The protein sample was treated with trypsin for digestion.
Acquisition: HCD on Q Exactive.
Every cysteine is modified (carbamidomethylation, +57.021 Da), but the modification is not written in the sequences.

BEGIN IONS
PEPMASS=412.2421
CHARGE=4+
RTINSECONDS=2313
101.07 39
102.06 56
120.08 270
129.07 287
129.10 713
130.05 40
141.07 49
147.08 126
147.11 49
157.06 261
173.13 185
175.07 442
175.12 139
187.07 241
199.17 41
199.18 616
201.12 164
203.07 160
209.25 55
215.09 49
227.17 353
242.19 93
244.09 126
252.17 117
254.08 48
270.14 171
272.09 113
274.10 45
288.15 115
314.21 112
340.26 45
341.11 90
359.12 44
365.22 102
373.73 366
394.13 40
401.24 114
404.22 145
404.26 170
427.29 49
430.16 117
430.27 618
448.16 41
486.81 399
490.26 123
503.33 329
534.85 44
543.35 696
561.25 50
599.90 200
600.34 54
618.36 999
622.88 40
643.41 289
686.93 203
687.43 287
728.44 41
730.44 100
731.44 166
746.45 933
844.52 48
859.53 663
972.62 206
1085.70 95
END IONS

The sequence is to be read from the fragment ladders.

Precursor (4+) at m/z 412.2421: neutral mass 1644.939 Da.

Here is the y series, read from the C-terminus and starting from water plus a proton (19.018):
y1 147.11: +128.09 = K
y3 404.26: +257.15 = a gap that fits E + K, or R + T (order open)
y4 503.33: +99.07 = V
y5 618.36: +115.03 = D
y6 746.45: +128.09 = K
y7 859.53: +113.08 = L/I
y8 972.62: +113.09 = L/I
y9 1085.70: +113.08 = L/I
Subtract the last y ion from the whole peptide (MH+): 560.25 = a gap (residues unknown)

Start at 1.007 (a proton) and follow the b series from the N-terminus:
b 187.07: +186.06 = a gap that fits W, or A + D, or E + G (order open)
b 274.10: +87.03 = S
b 448.16: +174.06 = tentatively S + S
b 561.25: +113.09 = L/I

Reading, N- to C-terminus: <186.06>S<174.06>LLLLKDV<257.15>K (unresolved stretches are given as masses). Leu and Ile weigh the same, so both are written L.

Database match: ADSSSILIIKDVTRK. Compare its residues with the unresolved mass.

The gap of 186.06 is AD, calculated 186.064.
The gap of 174.06 is SS, calculated 174.064.
The gap of 257.15 is TR, calculated 257.149.
Whole peptide: calculated 1644.941 Da, measured 1644.939.

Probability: 0.99
What each peak is: y1-H2O at 129.10, int. SS-CO at 147.08, y1 at 147.11, int. SS-H2O at 157.06, int. SI-CO at 173.13, int. SS at 175.07, b2 at 187.07, int. IL-CO at 199.18, int. SI at 201.12, int. DS at 203.07, int. IL at 227.17, int. IK at 242.19, y4++ at 252.17, int. SSI-H2O at 270.14, b3 at 274.10, int. SSI at 288.15, int. SIL at 314.21, int. ILI at 340.26, y6-NH3++ at 365.22, y6++ at 373.73, int. SSIL at 401.24, y3 at 404.26, int. SILI at 427.29, b5-H2O at 430.16, y7++ at 430.27, b5 at 448.16, y8++ at 486.81, y4 at 503.33, y9-NH3++ at 534.85, y9++ at 543.35, b6 at 561.25, y10++ at 599.90, y5-H2O at 600.34, y5 at 618.36, y11++ at 643.41, y12++ at 686.93, y12++ 13C at 687.43, y6-H2O at 728.44, y13++ at 730.44, y6 at 746.45, y7 at 859.53, y8 at 972.62, y9 at 1085.70